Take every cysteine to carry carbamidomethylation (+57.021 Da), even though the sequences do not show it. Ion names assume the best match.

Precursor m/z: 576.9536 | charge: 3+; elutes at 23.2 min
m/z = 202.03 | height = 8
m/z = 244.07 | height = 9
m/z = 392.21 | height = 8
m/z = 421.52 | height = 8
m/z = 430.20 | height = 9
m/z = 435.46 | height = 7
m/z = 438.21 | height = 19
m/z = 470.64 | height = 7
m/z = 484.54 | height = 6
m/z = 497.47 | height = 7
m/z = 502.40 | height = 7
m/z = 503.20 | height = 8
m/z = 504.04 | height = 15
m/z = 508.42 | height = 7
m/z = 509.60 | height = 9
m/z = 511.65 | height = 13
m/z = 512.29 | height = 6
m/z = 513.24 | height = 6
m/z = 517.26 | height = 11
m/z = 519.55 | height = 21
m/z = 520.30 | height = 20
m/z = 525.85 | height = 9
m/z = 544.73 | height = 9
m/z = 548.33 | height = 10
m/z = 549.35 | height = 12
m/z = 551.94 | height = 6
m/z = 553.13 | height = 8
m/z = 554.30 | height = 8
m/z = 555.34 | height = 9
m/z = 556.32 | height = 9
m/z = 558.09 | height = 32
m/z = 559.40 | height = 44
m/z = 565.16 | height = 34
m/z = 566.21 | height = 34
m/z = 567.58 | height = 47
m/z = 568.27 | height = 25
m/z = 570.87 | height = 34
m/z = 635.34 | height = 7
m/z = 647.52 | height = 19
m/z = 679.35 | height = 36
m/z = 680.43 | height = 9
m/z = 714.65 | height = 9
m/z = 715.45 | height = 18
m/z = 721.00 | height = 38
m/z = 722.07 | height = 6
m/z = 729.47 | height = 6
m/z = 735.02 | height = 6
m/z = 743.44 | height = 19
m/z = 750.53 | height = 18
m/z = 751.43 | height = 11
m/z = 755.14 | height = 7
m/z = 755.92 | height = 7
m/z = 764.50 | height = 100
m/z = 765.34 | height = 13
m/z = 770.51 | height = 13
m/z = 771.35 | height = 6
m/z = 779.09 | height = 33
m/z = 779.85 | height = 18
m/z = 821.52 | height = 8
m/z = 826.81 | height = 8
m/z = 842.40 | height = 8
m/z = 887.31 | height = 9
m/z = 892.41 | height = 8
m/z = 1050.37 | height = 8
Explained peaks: y2 at 244.07; y4 at 438.21; y5 at 566.21; y6 at 679.35; y7 at 842.40; y11^2 at 647.52; y12^2 at 721.00; y13^2 at 764.50; y14^2 at 821.52; b2 at 202.03; b8 at 887.31; b9 at 1050.37; b9^2 at 525.85; b13^2 at 743.44; y5-NH3 at 549.35; y5-H2O or y14^3 at 548.33; precursor-H2O^3 at 570.87; y6 13C at 680.43
Putative peptide: SNSFSHNLYLQGHPK - 99%
Modifications: none | Molecular formula: C77H113N23O23 | Calculated mass: 1727.8380 Da | Error: +0.6 ppm | Explained intensity: 39% | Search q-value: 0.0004 | Observed mass: 1727.839 Da | Specificity: one end was not made by the enzyme

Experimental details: The sample: run type: standard; material: synthetic tryptic peptide pool. MS instrument: Orbitrap Fusion ETD | fragmentation: CID. MS2 resolution: low (0.5 m/z tolerance). These are synthetic peptides, not a digest.